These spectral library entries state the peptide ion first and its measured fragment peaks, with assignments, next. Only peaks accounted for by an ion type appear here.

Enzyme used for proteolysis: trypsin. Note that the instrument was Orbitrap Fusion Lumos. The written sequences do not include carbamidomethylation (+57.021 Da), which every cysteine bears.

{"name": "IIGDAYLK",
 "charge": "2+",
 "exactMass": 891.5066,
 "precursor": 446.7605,
 "peaks": [[129.102, 11, "y1-H2O+"], [130.086, 4, "y1-NH3+"], [136.075, 22, "immonium Y"], [147.113, 14, "y1+"], [199.180, 77, "a2+"], [207.112, 3, "internal-AY-CO"], [227.175, 9, "b2+"], [235.107, 6, "internal-AY"], [242.187, 5, "y2-H2O+"], [244.092, 21, "internal-GDA"], [249.158, 4, "internal-YL-CO"], [260.196, 29, "y2+"], [277.155, 3, "internal-YL"], [286.139, 5, "internal-IGD"], [348.192, 3, "internal-AYL"], [350.133, 3, "internal-DAY"], [357.175, 7, "internal-IGDA"], [407.155, 26, "internal-GDAY"], [423.260, 12, "y3+"], [494.297, 26, "y4+"], [609.323, 5, "y5+"], [666.344, 100, "y6+"], [761.417, 1, "y7-H2O+"], [779.426, 57, "y7+"]]}
Reliability: almost certain

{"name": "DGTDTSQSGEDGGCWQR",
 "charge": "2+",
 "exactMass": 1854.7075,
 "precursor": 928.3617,
 "peaks": [[101.071, 3, "immonium Q"], [171.076, 5, "internal-TS-H2O"], [173.055, 8, "b2+"], [175.119, 19, "y1+"], [189.087, 5, "internal-TS"], [199.071, 9, "internal-TD-H2O"], [216.097, 7, "internal-SQ"], [217.081, 17, "internal-TD"], [246.109, 3, "a3+"], [256.092, 15, "b3-H2O+"], [274.103, 13, "b3+"], [286.150, 5, "y2-NH3+"], [300.118, 6, "internal-TDT-H2O"], [303.176, 10, "y2+"], [318.128, 5, "internal-TDT"], [371.119, 8, "b4-H2O+"], [389.129, 10, "b4+"], [472.166, 11, "b5-H2O+"], [472.232, 3, "y3-NH3+"], [489.255, 12, "y3+"], [490.177, 10, "b5+"], [559.199, 8, "b6-H2O+"], [649.287, 9, "y4+"], [687.259, 3, "b7-H2O+"], [706.306, 13, "y5+"], [746.303, 3, "y6-NH3+"], [763.329, 89, "y6+"], [861.335, 4, "y7-NH3+"], [878.356, 42, "y7+"], [989.387, 3, "y8-H2O+"], [1007.398, 15, "y8+"], [1046.401, 7, "y9-H2O+"], [1064.419, 68, "y9+"], [1133.432, 11, "y10-H2O+"], [1151.449, 100, "y10+"], [1261.501, 11, "y11-H2O+"], [1262.487, 22, "y11-NH3+"], [1279.503, 25, "y11+"], [1348.539, 4, "y12-H2O+"], [1366.540, 42, "y12+"], [1467.581, 7, "y13+"]]}
Reliability: almost certain

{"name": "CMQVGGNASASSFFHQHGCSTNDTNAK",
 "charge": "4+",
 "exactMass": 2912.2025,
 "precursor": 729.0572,
 "peaks": [[101.071, 9, "immonium Q"], [110.071, 8, "immonium H"], [120.081, 8, "immonium F"], [129.102, 5, "y1-H2O+"], [133.043, 9, "a1+"], [147.113, 8, "y1+"], [172.072, 6, "internal-GN"], [200.139, 15, "y2-H2O+"], [218.149, 8, "y2+"], [229.093, 18, "internal-GGN"], [260.106, 6, "internal-MQ"], [264.083, 39, "a2+"], [292.077, 31, "b2+"], [300.129, 8, "internal-GGNA"], [332.192, 9, "y3+"], [420.136, 59, "b3+"], [433.240, 27, "y4+"], [491.206, 6, "a4+"], [519.203, 17, "b4+"], [633.247, 6, "b6+"], [747.290, 17, "b7+"], [818.326, 20, "b8+"], [850.391, 12, "y8+"], [882.384, 18, "y15++"], [887.351, 18, "b9-H2O+"], [960.905, 10, "y17-NH3++"], [1067.438, 37, "y10+"], [1083.962, 12, "y20++"], [1204.498, 41, "y11+"], [1315.535, 20, "y12-NH3+"], [1332.566, 13, "y12+"], [1469.617, 37, "y13+"], [1616.681, 33, "y14+"], [1746.721, 7, "y15-NH3+"], [1832.765, 7, "y16-H2O+"], [1850.782, 43, "y16+"], [1937.817, 100, "y17+"], [1990.832, 16, "y18-H2O+"], [2008.852, 70, "y18+"], [2077.871, 21, "y19-H2O+"], [2095.884, 87, "y19+"], [2149.896, 6, "y20-NH3+"], [2377.985, 18, "y23-NH3+"], [2395.010, 16, "y23+"], [2604.135, 10, "y25-H2O+"]]}
Reliability: almost certain